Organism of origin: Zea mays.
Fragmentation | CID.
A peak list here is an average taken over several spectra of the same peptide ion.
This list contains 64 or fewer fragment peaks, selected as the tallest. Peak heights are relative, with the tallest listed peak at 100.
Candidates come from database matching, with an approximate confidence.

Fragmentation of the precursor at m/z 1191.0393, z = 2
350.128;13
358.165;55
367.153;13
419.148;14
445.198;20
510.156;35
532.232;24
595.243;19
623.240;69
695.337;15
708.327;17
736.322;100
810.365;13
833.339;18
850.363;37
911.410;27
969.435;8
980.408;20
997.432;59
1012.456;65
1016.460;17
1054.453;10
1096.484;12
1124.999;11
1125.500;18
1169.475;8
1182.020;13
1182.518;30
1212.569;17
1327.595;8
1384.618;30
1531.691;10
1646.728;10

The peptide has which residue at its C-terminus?
Asparagine [N].

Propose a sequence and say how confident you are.
- DAYC(+57.02)LLNFGDSITTDHISPAGN (prob. 0.99)

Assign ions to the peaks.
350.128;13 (b3)
358.165;55 (y4)
367.153;13 (?)
419.148;14 (?)
445.198;20 (y5)
510.156;35 (b4)
532.232;24 (?)
595.243;19 (a5)
623.240;69 (b5)
695.337;15 (y7)
708.327;17 (a6)
736.322;100 (b6)
810.365;13 (y8)
833.339;18 (b7-NH3)
850.363;37 (b7)
911.410;27 (y9)
969.435;8 (a8)
980.408;20 (b8-NH3)
997.432;59 (b8)
1012.456;65 (y10)
1016.460;17 (y19^2)
1054.453;10 (b9)
1096.484;12 (b20^2)
1124.999;11 (b21^2)
1125.500;18 (b21^2 13C)
1169.475;8 (b10)
1182.020;13 (p-H2O^2)
1182.518;30 (p-NH3^2)
1212.569;17 (y12)
1327.595;8 (y13)
1384.618;30 (y14)
1531.691;10 (y15)
1646.728;10 (?)

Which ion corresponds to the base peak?
The annotation at m/z 736.322 is b6, which stands for the first 6 residues (DAYCLL), charge 1+.

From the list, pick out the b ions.
b3, b4, b5, b6, b7, b8, b9, b10, b20 and b21.

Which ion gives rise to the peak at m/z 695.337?
For m/z 695.337, the assignment is y7: the last 7 residues (HISPAGN), charge 1+.

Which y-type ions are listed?
y4, y5, y7, y8, y9, y10, y12, y13, y14, y15 and y19.